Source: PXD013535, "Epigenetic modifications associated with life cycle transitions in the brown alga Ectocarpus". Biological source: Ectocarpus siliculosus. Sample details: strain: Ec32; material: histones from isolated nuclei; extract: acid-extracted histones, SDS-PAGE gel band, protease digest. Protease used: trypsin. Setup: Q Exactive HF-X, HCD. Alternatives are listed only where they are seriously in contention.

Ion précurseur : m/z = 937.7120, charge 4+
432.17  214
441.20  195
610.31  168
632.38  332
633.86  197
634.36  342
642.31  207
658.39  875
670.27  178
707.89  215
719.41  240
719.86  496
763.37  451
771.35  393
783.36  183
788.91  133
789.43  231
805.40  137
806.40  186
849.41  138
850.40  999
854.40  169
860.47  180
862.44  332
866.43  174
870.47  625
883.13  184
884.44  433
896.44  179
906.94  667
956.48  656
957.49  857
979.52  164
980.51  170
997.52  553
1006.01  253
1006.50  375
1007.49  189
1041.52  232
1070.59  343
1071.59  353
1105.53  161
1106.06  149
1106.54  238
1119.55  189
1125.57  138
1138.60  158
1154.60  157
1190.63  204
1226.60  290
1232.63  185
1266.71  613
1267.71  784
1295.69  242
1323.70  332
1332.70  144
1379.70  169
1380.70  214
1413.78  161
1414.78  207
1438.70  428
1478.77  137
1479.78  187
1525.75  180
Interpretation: TTNDPIELINDPDVEAVVIC[+71.0371]SPTDQHAGQIMAAAK
ID confidence: fairly confident
Other candidates: none found
Molecular formula: C159H259N43O57S2 | Matched intensity: 38% | Bond coverage: 17 of 34 | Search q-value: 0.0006 | Protein's organism: Ectocarpus siliculosus | Precursor neutral mass: 3746.819 Da | Residues the ladder does not order: T1-D4, P5-I6, N10-D11, P12-V14, P22-D24, Q25-H26, G28-K35
Ions assigned: 789.43 y8; 860.47 y9; 1125.57 y11; 719.86 y14^2; 1525.75 y15; 763.37 y15^2; 850.40 y16^2; 906.94 y17^2; 956.48 y18^2; 1006.01 y19^2; 1041.52 y20^2; 1106.06 y21^2; 432.17 b4; 642.31 b6; 771.35 b7; 884.44 b8; 997.52 b9; 1226.60 b11; 866.43 b8-H2O; 979.52 b9-H2O; 441.20 int PDVE